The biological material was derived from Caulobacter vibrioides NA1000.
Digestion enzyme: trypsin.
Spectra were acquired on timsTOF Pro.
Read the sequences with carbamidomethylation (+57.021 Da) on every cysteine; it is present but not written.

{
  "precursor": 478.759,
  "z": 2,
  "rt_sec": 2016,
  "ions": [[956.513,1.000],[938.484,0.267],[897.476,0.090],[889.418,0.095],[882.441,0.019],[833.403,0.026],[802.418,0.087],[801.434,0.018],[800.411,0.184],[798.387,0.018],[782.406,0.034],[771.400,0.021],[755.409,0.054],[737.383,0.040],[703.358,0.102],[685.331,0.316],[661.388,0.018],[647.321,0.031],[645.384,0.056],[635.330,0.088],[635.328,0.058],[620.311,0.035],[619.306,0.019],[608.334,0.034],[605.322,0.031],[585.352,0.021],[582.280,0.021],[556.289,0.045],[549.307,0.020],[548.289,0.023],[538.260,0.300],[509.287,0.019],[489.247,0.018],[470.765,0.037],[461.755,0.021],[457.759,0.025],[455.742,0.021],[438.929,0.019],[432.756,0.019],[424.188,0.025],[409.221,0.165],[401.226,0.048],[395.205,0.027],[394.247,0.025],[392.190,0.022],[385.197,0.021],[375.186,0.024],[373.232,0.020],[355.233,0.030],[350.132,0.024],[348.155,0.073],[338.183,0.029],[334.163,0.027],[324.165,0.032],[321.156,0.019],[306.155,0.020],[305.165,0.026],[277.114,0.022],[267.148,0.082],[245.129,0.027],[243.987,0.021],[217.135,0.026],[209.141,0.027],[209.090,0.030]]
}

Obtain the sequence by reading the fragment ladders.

Precursor (2+) at m/z 478.759: neutral mass 955.503 Da.

Take water plus a proton (19.018) as the start and read the y series from the C-terminus:
y? 409.221: +390.203 = an open gap
y? 556.289: +147.068 = F
y? 703.358: +147.069 = F
y? 800.411: +97.053 = P
Taking the last y ion from MH+ leaves 156.10 = R

b ions in order from the N-terminus, measured from a proton (1.007):
b? 401.226: +400.219 = an open gap
b? 635.330: +234.104 = tentatively A + Y, or F + S, or H + P, order unknown
b? 782.406: +147.076 = F
Between the last b ion and the whole peptide (MH+ - H2O): 156.09 = R

From b 635.330, y 409.221 and the neutral mass: 87.03 = S

The match is the peptide RPFFSFR. Its calculated mass is 955.503 Da.

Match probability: 0.99
Fragment annotation:
| m/z | ion |
|---|---|
| 305.165 | y_2-17 |
| 373.232 | a_3 |
| 392.190 | y_3-17 |
| 401.226 | b_3 |
| 409.221 | y_3 |
| 556.289 | y_4 |
| 635.330 | b_5 |
| 703.358 | y_5 |
| 782.406 | b_6 |
| 800.411 | y_6 |
| 956.513 | p |